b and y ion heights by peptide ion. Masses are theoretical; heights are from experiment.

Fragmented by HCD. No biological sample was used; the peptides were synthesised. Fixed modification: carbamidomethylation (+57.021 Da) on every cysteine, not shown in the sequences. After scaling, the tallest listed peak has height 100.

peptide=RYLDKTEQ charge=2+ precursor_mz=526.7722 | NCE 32
147.076|98 <y1>
276.119|8 <y2>
320.172|6 <b2>
377.167|5 <y3>
389.216|11 <b6(2+)>
433.256|27 <b3>
453.738|40 <b7(2+)>
505.262|11 <y4>
548.283|100 <b4>
676.378|65 <b5>
777.425|25 <b6>
906.468|66 <b7>

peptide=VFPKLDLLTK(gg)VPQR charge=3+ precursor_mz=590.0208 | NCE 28
175.119|5 <y1>
200.619|4 <y3(2+)>
247.144|24 <b2>
250.153|2 <y4(2+)>
303.178|2 <y2>
344.197|3 <b3>
371.222|8 <y5(2+)>
400.230|81 <y3>
407.247|1 <b7(2+)>
421.746|23 <y6(2+)>
478.288|4 <y7(2+)>
499.299|35 <y4>
635.382|5 <b10(2+)>
648.885|2 <y10(2+)>
684.916|2 <b11(2+)>
700.403|6 <b6>
712.933|4 <y11(2+)>
733.443|1 <b12(2+)>
741.437|22 <y5>
761.459|100 <y12(2+)>
813.487|16 <b7>
834.993|7 <y13(2+)>
842.484|32 <y6>
926.571|9 <b8>
955.568|5 <y7>
1027.619|5 <b9>
1068.652|2 <y8>
1183.679|2 <y9>
1269.757|1 <b10>
1296.763|3 <y10>

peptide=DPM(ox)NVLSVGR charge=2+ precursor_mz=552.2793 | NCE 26
175.119|3 <y1>
213.087|6 <b2>
232.140|20 <y2>
331.209|12 <y3>
360.122|4 <b3>
418.241|48 <y4>
446.239|13 <y8(2+)>
474.165|18 <b4>
494.766|75 <y9(2+)>
531.325|100 <y5>
573.234|37 <b5>
630.393|24 <y6>
686.318|11 <b6>
744.436|46 <y7>
773.350|1 <b7>
872.418|1 <b8>
891.472|16 <y8>

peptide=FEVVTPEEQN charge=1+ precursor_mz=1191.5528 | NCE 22
376.187|1 <b3>
390.162|1 <y3>
475.255|2 <b4>
576.303|6 <b5>
616.257|100 <y5>
717.305|33 <y6>
802.398|4 <b7>
816.373|9 <y7>
915.442|5 <y8>
931.441|11 <b8>
1059.499|17 <b9>

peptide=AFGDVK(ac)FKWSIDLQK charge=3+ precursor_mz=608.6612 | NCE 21
219.113|11 <b2>
276.134|1 <b3>
468.253|1 <b8(2+)>
667.877|4 <y10(2+)>
703.398|3 <y6>
717.411|6 <y11(2+)>
774.925|6 <y12(2+)>
803.435|100 <y13(2+)>
807.404|1 <b7>
876.970|6 <y14(2+)>
889.478|4 <y7>

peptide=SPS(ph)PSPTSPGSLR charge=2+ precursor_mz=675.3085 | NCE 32
175.119|6 <y1>
185.092|14 <b2>
288.203|2 <y2>
352.090|15 <b3>
407.725|36 <y8(2+)>
432.257|1 <y4>
451.241|5 <y9(2+)>
499.767|27 <y10(2+)>
529.309|27 <y5>
536.175|2 <b5>
616.341|17 <y6>
717.389|10 <y7>
814.442|77 <y8>
901.474|25 <y9>
998.527|100 <y10>

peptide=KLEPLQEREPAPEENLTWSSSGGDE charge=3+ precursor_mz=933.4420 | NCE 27
148.060|100 <y1>
263.087|83 <y2>
320.109|36 <y3>
371.229|27 <b3>
377.130|52 <y4>
464.162|68 <y5>
551.194|52 <y6>
638.226|76 <y7>
646.354|73 <b11(2+)>
759.402|18 <b13(2+)>
823.923|21 <b14(2+)>
824.306|37 <y8>
880.944|40 <b15(2+)>
937.486|71 <b16(2+)>
988.010|88 <b17(2+)>
1081.050|45 <b18(2+)>
1124.566|44 <b19(2+)>
1168.082|21 <b20(2+)>

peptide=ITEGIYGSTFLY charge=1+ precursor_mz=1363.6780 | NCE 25
215.139|4 <b2>
295.165|5 <y2>
401.203|42 <b4>
442.234|7 <y3>
514.287|49 <b5>
543.281|4 <y4>
630.313|3 <y5>
677.350|49 <b6>
687.335|15 <y6>
734.372|37 <b7>
821.404|42 <b8>
850.398|92 <y7>
922.452|33 <b9>
963.482|8 <y8>
1020.504|14 <y9>
1069.520|100 <b10>
1149.546|11 <y10>
1182.604|78 <b11>
1250.594|4 <y11>

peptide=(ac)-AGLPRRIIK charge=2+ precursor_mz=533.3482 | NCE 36
147.113|52 <y1>
171.076|28 <b2>
260.197|18 <y2>
284.160|45 <b3>
347.211|100 <b6(2+)>
373.281|8 <y3>
391.772|23 <y6(2+)>
403.753|39 <b7(2+)>
460.295|46 <b8(2+)>
476.824|6 <y8(2+)>
529.382|18 <y4>
537.314|8 <b5>
693.415|6 <b6>
782.536|19 <y6>
919.584|4 <b8>

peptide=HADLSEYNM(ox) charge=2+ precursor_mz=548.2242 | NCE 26
166.053|88 <y1>
209.103|10 <b2>
280.096|63 <y2>
324.130|9 <b3>
408.680|8 <b7(2+)>
437.214|25 <b4>
443.159|17 <y3>
524.246|21 <b5>
653.289|100 <b6>
659.234|2 <y5>
816.352|79 <b7>
930.395|59 <b8>